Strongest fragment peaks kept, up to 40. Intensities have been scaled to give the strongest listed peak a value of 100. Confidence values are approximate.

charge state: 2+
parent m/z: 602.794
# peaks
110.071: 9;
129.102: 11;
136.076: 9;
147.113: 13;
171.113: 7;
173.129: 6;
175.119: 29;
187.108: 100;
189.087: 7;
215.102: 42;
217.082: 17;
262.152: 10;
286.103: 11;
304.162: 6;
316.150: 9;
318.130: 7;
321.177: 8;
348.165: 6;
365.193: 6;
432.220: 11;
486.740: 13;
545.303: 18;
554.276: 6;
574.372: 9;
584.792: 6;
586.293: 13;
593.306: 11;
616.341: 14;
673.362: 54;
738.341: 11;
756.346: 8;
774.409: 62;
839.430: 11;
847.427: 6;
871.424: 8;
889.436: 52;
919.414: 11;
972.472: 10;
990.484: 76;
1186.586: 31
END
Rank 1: DVTDTGALQER
Assignment confidence: confident, 99%
Runners-up: -
Calculated monoisotopic mass: 1203.5731 Da; Matched intensity: 71%; Bonds covered: 9 of 10; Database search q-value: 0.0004; Stretches of unproven order: D1-V2
Ion assignments: 187.108: a2; 990.484: y9; 774.409: y7; 673.362: y6; 889.436: y8; 215.102: b2; 175.119: y1; 545.303: y4; 217.082: internal TD; 616.341: y5; 486.740: y9-H2O++; 432.220: y3; 972.472: y9-H2O; 316.150: b3; 871.424: y8-H2O; 318.130: internal TDT; 189.087: internal TD-CO; 304.162: y2

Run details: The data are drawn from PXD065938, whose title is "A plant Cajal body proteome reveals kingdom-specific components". Source species: Nicotiana benthamiana. Experimental condition: material: leaf nuclear fractions and isolated Cajal bodies; extract: fluorescence-activated sorted nuclei and particles, crosslink reversed; method: label-free, Orbitrap Exploris 480, top20 HCD; pooled peak list. Cleavage enzyme: trypsin. Peaks come from MaxQuant's processed lists, in which most multiply charged fragments are given as 1+.